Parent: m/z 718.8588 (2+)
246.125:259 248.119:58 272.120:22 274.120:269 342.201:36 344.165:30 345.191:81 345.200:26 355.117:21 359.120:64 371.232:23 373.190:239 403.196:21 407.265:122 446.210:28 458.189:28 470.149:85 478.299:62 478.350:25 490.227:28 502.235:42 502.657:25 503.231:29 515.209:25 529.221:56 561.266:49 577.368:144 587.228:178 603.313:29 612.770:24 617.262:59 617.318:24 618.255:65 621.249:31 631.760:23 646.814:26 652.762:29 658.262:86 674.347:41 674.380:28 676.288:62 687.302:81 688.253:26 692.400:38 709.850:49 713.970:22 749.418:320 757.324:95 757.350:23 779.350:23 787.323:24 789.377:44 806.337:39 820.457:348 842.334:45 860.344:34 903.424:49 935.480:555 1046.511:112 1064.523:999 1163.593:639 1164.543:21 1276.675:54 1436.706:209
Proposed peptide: C[Carbamidomethyl]LVEDAGDVAFIK
Conf.: 99%
Alternatives: none found
Modifications: carbamidomethylation on C1; Molecular formula: C63H101N15O21S; Precursor error: +0.9 ppm; Matched intensity: 74%; Bond coverage: 10 of 12; Measured neutral mass: 1435.703 Da; Residues whose order the peaks leave open: F11-K13
Ions assigned: {"y10": 1064.523, "y11": 1163.593, "y9": 935.480, "y8": 820.457, "y7": 749.418, "b2": 274.120, "a2": 246.125, "b3": 373.190, "p": 1436.706, "y5": 577.368, "y3": 407.265, "y10-H2O": 1046.511, "int DAGD": 359.120, "y4": 478.299, "b5": 617.262, "y12": 1276.675, "p-H2O^2": 709.850, "b8-H2O": 842.334, "b4": 502.235, "y6": 692.400, "int LVE": 342.201, "b8": 860.344, "y6-H2O": 674.380, "a3": 345.200}

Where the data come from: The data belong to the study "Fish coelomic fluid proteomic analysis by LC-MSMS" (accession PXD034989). Cleaved with trypsin. The instrument in this experiment was timsTOF Pro.